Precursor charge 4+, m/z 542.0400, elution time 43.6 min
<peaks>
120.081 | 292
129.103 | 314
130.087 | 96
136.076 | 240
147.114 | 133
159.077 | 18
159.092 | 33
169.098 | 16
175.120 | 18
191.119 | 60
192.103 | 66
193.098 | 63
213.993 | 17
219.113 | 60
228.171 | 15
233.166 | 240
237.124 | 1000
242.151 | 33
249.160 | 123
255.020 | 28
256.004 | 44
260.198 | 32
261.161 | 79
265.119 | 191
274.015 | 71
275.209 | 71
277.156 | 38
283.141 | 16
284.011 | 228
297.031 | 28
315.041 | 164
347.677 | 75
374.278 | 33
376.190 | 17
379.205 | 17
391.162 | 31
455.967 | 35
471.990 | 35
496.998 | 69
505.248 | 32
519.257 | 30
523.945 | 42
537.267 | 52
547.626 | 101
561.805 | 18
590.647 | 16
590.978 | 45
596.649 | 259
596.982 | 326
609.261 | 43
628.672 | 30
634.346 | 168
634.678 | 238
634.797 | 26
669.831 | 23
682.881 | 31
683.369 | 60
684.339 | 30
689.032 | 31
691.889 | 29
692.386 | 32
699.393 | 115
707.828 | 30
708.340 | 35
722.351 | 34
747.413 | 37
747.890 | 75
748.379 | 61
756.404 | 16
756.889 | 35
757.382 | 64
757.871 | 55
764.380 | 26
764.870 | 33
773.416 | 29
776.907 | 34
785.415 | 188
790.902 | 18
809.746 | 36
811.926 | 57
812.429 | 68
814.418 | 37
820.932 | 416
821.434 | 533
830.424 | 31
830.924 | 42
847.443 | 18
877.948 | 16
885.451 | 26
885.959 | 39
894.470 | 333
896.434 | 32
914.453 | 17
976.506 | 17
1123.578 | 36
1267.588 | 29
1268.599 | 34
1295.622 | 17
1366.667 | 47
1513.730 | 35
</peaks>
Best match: TYIFAGDKFWRYNEVKK (0.99)
Modified residues: none
Monoisotopic mass: 2164.1106 Da
Error: +9.4 ppm
Intensity explained: 70%
Bond coverage: 9 of 16
Protein's organism: Homo sapiens
Measured neutral mass: 2164.131 Da
Ion assignments: a2 at 237.124, y13²⁺ isotope at 821.434, y13²⁺ at 820.932, y14²⁺ at 894.470, y14³⁺ isotope at 596.982, y1-H2O at 129.103, immonium F at 120.081, y14³⁺ at 596.649, immonium Y at 136.076, internal IF-CO at 233.166, y15³⁺ isotope at 634.678, b2 at 265.119, y12²⁺ at 785.415, y15³⁺ at 634.346, y1 at 147.114, internal YI-CO at 249.160, y10²⁺ at 699.393, y13³⁺ at 547.626, y1-NH3 at 130.087, internal IF at 261.161, y2 at 275.209, y13-NH3²⁺ at 812.429, internal FA-CO at 191.119, internal FA at 219.113, y13-H2O²⁺ at 811.926, y12³⁺ at 523.945, y14-NH3²⁺ at 885.959, internal YI at 277.156, y12-NH3²⁺ at 776.907, y3 at 374.278, immonium W at 159.092, b14²⁺ at 896.434, internal FAGD at 391.162, y8²⁺ at 561.805, internal VK at 228.171

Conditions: Sample origin: Homo sapiens. Proteins were subjected to digestion with trypsin. Fragmentation mode: HCD.